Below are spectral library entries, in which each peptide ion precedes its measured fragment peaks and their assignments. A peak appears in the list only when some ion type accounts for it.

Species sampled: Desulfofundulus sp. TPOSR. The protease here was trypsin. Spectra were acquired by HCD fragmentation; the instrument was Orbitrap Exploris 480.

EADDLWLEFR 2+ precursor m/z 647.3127
102.056 91 a_1
120.082 93 immonium F
158.095 33 y_1-NH3
159.093 109 immonium W
173.093 210 a_2
175.120 123 y_1
183.078 104 b_2-H2O
201.089 89 b_2
231.062 69 internal DD
243.135 28 internal LE
272.175 34 internal LW-CO
298.107 102 b_3-H2O
300.170 36 internal LW
322.189 282 y_2
413.131 401 b_4-H2O
415.186 35 internal ADDL
431.145 81 b_4
451.232 273 y_3
526.218 115 b_5-H2O
564.315 587 y_4
712.292 80 b_6-H2O
733.370 41 y_5-NH3
750.396 999 y_5
863.481 221 y_6
978.509 119 y_7
1093.533 295 y_8
1164.586 41 y_9
Estimated probability: 0.99

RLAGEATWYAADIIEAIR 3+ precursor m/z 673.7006
136.076 984 immonium Y
159.093 532 immonium W
359.243 294 y_3
488.286 348 y_4
598.328 220 b_6
601.369 710 y_5
681.369 222 b_7-H2O
699.385 551 b_7
714.457 201 y_6
829.476 575 y_7
885.461 999 b_8
900.517 511 y_8
971.557 658 y_9
1048.535 266 b_9
1134.623 411 y_10
Estimated probability: 0.99

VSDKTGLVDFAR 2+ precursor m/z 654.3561
120.081 252 immonium F
159.113 81 a_2
169.099 44 b_2-H2O
175.120 190 y_1
187.109 69 b_2
244.130 185 internal DK
284.124 58 b_3-H2O
302.136 43 b_3
313.152 59 internal SDK-H2O
331.165 65 internal SDK
393.226 257 y_3
430.230 123 b_4
503.791 164 y_9 2+
508.254 89 y_4
513.266 42 b_5-H2O
531.281 137 b_5
595.815 97 y_11-H2O 2+
604.818 297 y_11 2+
607.326 160 y_5
645.348 258 precursor-H2O 2+
701.383 55 b_7
720.403 112 y_6
777.429 732 y_7
860.455 84 y_8-H2O
878.478 999 y_8
915.487 58 b_9
1006.571 113 y_9
1121.603 105 y_10
1208.632 44 y_11
Estimated probability: 0.99

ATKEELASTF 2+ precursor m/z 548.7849
102.056 108 immonium E
120.081 999 immonium F
145.098 114 a_2
166.087 911 y_1
173.093 80 b_2
249.126 194 y_2-H2O
267.136 572 y_2
336.159 91 y_3-H2O
354.167 110 y_3
372.178 75 internal EEL
430.232 98 b_4
559.274 172 b_5
654.348 147 b_6-H2O
672.360 379 b_6
725.384 98 b_7-H2O
743.393 345 b_7
812.417 263 b_8-H2O
830.435 115 b_8
931.483 85 b_9
Estimated probability: 0.99